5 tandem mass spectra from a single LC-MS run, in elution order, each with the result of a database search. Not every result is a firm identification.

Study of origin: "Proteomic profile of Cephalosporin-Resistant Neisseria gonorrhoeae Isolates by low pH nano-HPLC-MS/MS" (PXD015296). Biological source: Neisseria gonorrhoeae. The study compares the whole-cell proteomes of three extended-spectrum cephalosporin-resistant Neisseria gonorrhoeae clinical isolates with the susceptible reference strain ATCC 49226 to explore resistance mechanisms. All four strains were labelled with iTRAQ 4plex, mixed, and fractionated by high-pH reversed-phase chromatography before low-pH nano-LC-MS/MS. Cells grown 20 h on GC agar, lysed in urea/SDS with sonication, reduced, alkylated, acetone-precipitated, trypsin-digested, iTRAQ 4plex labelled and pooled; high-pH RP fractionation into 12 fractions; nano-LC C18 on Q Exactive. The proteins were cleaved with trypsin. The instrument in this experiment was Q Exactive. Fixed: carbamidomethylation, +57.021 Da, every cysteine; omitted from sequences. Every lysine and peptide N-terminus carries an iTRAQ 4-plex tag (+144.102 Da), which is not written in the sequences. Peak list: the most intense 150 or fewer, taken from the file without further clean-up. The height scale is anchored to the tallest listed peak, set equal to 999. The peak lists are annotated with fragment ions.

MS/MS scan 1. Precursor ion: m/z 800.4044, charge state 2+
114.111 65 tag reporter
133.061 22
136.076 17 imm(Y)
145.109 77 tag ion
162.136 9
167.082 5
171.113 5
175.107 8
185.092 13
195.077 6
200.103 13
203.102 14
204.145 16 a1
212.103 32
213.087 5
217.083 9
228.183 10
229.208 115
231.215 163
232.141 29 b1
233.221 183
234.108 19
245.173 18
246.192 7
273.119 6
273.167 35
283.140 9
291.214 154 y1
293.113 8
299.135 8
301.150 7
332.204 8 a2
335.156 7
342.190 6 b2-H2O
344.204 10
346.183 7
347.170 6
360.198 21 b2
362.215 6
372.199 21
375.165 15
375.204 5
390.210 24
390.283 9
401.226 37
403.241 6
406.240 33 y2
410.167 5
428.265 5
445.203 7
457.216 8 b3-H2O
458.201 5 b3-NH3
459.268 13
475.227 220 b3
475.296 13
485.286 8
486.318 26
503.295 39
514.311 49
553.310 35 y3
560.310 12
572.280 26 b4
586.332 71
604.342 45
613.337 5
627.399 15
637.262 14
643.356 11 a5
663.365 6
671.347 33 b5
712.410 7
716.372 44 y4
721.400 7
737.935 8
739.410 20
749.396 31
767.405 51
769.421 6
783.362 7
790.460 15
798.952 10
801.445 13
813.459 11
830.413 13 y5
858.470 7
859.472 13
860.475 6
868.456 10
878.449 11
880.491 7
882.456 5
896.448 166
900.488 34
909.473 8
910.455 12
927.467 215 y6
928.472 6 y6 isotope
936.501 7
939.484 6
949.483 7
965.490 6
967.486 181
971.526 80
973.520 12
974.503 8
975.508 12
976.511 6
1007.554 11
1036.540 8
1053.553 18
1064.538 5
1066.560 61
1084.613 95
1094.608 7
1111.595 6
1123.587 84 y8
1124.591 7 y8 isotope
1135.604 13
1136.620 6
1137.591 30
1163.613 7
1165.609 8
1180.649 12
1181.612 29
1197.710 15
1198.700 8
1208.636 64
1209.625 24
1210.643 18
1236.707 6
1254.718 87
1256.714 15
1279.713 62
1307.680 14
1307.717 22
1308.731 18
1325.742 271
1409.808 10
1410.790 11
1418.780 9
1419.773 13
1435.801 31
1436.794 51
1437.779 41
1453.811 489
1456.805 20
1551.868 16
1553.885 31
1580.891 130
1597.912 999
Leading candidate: SQDPVPNYFDK isolated at M+2
Match probability: 90%
Other possibilities: n/a

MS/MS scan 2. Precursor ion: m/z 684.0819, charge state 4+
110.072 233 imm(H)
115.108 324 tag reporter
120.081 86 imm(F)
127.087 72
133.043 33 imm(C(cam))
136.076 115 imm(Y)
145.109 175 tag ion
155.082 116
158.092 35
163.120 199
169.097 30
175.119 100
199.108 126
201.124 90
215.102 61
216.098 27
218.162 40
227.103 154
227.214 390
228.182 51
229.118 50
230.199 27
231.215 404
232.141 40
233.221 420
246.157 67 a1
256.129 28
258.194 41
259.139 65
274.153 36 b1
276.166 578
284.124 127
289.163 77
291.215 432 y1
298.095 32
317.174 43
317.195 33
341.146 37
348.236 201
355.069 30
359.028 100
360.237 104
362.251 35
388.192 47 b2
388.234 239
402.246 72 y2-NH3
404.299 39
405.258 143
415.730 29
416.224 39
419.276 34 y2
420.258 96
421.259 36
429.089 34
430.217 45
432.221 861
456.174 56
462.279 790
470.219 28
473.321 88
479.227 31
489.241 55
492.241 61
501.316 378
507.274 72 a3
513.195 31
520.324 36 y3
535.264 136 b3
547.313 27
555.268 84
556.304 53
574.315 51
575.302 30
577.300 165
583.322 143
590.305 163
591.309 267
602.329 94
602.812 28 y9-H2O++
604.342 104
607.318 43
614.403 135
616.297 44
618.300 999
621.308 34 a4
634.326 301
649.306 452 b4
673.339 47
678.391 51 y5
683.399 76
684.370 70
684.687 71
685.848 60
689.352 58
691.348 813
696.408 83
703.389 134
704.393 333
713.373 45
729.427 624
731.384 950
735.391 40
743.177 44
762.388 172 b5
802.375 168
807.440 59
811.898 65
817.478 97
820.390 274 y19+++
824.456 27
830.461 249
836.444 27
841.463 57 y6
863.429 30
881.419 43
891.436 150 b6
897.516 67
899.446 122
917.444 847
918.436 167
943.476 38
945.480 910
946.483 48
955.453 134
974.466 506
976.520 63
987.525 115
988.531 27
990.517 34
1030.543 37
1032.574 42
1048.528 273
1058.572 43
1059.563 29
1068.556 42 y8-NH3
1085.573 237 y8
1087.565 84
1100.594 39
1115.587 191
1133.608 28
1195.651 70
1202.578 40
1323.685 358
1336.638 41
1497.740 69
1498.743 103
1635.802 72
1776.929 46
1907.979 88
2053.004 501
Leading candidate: ENFNIEVCSLCHPFYTGTQK isolated at M+1
Match probability: 90%
Other possibilities: n/a
Protein match: Large ribosomal subunit protein bL31 (rpmE, Q5F513); Position in protein: 31-50; Taxon: Neisseria gonorrhoeae

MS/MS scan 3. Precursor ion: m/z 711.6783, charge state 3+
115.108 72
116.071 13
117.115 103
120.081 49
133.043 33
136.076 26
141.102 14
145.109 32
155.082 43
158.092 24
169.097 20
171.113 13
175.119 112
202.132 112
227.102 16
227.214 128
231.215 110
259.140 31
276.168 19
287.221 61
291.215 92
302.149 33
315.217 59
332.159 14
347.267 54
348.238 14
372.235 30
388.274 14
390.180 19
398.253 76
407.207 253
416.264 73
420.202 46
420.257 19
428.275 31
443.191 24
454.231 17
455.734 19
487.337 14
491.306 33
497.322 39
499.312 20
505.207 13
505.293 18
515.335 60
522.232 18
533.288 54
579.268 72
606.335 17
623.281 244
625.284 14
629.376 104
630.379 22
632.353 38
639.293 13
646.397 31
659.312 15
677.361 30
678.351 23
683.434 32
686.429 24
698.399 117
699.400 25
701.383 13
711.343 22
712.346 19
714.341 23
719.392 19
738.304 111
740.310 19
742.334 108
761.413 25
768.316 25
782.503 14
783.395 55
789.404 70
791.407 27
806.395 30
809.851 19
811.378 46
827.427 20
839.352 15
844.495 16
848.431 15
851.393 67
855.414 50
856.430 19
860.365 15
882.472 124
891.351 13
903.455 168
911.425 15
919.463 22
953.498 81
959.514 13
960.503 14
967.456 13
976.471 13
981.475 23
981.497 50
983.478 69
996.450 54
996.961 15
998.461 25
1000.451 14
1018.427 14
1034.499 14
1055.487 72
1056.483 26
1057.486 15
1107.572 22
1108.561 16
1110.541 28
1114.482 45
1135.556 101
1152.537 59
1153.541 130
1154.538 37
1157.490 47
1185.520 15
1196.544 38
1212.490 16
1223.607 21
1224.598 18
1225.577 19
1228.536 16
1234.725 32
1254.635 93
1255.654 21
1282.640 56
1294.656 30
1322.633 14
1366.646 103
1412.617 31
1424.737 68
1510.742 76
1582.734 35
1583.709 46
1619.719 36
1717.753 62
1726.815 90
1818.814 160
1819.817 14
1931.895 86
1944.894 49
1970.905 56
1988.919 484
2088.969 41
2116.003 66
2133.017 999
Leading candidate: no peptide assigned

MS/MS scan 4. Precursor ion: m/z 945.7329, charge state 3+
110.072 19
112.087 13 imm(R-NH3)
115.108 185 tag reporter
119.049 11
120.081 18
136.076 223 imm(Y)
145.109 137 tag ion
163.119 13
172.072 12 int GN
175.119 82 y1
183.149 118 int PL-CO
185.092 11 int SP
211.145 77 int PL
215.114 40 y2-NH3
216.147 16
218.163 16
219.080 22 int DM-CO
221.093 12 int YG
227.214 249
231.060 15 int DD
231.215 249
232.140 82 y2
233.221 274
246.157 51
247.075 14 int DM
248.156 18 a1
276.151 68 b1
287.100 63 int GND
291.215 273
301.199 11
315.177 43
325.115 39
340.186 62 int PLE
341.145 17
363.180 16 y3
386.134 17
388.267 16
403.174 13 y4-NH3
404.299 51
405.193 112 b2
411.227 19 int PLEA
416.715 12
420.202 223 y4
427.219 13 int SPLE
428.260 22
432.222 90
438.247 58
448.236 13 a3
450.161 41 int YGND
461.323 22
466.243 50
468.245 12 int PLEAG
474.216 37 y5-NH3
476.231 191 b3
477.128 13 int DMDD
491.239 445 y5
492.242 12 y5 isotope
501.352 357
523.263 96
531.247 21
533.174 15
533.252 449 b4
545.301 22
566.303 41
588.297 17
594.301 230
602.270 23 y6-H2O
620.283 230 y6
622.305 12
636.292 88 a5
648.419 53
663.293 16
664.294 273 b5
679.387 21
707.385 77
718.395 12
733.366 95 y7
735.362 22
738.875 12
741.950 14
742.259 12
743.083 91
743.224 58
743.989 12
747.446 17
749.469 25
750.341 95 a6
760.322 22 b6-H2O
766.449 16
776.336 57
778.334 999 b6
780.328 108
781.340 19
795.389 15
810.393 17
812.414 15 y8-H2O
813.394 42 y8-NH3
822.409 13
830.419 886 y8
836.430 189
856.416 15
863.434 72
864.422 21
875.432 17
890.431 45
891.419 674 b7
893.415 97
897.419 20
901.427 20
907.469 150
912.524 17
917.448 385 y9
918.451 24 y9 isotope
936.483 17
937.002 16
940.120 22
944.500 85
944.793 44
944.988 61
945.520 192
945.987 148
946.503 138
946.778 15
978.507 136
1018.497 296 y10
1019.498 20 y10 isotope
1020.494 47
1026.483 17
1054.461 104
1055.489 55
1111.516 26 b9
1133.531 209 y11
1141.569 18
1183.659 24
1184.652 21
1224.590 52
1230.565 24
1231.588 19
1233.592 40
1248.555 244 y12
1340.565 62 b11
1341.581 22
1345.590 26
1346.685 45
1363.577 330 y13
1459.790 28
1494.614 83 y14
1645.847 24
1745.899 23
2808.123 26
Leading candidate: MEAGMNLYGNDMDDDTSPLEAGMGR isolated at M+1
Match probability: 99%
Other possibilities: n/a

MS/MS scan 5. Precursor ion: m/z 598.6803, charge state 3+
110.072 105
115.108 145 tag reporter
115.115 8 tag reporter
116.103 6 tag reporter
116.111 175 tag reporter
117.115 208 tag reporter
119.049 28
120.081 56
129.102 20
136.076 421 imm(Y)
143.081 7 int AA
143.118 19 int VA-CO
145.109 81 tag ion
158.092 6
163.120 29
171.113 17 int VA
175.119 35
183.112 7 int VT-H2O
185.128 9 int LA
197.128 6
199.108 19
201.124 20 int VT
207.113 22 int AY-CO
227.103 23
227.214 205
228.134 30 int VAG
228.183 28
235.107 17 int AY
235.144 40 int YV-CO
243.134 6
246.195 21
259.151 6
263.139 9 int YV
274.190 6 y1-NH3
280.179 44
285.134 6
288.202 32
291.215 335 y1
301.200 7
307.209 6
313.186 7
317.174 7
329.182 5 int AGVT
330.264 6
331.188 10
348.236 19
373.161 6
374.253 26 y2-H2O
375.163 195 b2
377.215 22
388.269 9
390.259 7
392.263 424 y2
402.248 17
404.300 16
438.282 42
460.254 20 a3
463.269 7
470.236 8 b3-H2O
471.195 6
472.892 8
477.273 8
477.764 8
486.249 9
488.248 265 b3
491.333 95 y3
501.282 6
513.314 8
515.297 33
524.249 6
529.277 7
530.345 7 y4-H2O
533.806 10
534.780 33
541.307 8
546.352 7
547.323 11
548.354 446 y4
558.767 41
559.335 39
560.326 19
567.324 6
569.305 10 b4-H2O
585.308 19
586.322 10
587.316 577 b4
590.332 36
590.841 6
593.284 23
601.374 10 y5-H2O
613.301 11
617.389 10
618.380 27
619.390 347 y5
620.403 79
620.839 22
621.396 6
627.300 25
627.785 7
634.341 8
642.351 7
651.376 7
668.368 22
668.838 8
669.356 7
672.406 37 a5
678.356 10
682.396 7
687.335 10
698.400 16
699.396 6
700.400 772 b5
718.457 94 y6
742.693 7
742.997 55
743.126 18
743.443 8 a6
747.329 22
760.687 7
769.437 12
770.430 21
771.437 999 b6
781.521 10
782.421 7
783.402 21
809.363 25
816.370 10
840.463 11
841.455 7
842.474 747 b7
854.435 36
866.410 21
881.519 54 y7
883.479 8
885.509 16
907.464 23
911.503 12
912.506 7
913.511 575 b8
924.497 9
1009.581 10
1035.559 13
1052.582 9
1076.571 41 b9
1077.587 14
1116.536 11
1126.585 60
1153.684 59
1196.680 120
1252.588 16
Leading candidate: N(deam)DIVLAAAYVAGVTK
Match probability: 98%
Other possibilities: n/a
Protein match: Histidinol dehydrogenase (hisD, Q5F7D8); Position in protein: 169-183; Taxon: Neisseria gonorrhoeae